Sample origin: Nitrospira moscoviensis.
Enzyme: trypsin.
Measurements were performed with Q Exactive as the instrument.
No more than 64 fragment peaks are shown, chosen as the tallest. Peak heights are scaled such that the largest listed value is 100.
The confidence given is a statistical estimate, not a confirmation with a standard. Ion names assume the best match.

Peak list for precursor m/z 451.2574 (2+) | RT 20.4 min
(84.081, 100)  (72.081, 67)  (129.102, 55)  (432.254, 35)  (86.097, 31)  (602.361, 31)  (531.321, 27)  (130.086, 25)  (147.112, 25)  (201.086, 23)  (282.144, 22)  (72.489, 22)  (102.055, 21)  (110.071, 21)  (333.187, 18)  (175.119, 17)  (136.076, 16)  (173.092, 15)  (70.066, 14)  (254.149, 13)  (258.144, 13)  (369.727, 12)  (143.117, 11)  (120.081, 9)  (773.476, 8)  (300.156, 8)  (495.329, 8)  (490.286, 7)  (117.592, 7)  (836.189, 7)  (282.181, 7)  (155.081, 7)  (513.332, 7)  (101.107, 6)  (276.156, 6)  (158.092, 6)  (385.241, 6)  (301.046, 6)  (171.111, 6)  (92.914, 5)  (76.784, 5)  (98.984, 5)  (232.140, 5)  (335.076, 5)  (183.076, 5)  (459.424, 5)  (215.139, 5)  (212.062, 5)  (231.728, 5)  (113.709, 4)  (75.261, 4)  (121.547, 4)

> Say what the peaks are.
175.12 y1 | 232.14 y2 | 333.19 y3 | 432.25 y4 | 531.32 y5 | 602.36 y6 | 201.09 b2 | 300.16 b3 | 158.09 y1-17 | 183.08 b2-18 | 282.14 b3-18 | 102.06 a1 | 173.09 a2 | 258.14 int(VTG) | 72.08 V immonium

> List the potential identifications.
EAVAVVTGR (high)

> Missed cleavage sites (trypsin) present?
No site was missed.

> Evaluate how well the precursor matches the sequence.
The deviation from the calculated m/z of 451.2587 is -2.9 ppm.